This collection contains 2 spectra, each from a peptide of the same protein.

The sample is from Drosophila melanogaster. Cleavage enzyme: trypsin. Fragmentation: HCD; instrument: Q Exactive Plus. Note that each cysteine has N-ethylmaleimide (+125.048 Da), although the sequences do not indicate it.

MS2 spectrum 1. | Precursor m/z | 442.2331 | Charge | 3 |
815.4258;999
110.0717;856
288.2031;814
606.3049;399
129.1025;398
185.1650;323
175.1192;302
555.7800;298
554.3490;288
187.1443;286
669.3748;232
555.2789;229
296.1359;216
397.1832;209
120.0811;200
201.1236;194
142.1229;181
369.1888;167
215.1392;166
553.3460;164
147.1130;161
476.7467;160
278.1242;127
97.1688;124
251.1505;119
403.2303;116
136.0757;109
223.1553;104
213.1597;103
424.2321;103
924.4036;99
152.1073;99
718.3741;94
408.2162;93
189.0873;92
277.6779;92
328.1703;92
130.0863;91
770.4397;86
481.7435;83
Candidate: LTSAHPSIDDLR [99%]
Fragment ions:
mz,ion
110.0717,imm. H
175.1192,y1
187.1443,a2
189.0873,int TS
201.1236,int SI
215.1392,b2
278.1242,int SAH-H2O
288.2031,y2
296.1359,int SAH
397.1832,int TSAH
403.2303,y3
408.2162,y7^2+
476.7467,y8^2+
555.7800,y10^2+
606.3049,y11^2+
718.3741,y6
815.4258,y7

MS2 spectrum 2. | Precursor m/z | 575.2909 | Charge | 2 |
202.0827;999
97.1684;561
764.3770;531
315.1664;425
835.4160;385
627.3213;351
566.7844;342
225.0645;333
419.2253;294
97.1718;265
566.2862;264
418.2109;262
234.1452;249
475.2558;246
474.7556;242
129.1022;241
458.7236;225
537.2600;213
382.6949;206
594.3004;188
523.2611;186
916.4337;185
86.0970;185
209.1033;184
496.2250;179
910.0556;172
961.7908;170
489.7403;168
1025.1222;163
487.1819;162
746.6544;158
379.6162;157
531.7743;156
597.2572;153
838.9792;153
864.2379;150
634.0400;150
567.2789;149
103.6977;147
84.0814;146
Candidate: SNLAHAHGQSK [99%]
Fragment ions:
mz,ion
84.0814,imm. K-NH3
86.0970,imm. L/I
129.1022,y1-H2O
202.0827,b2
209.1033,int AH
234.1452,y2
315.1664,b3
382.6949,y7^2+
418.2109,y8^2+
419.2253,y4
458.7236,b9^2+
474.7556,y9^2+
475.2558,y9^2+ M+1
523.2611,b5
531.7743,y10^2+
566.2862,prec-H2O^2+
566.7844,prec-NH3^2+
594.3004,b6
627.3213,y6
764.3770,y7
835.4160,y8
916.4337,b9

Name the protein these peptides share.
NAD(+) hydrolase sarm1 (Sarm, Q6IDD9).

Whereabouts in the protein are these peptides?
LTSAHPSIDDLR (61-72), SNLAHAHGQSK (593-603).

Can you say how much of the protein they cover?
The covered part amounts to 23 of 1360 residues (2%).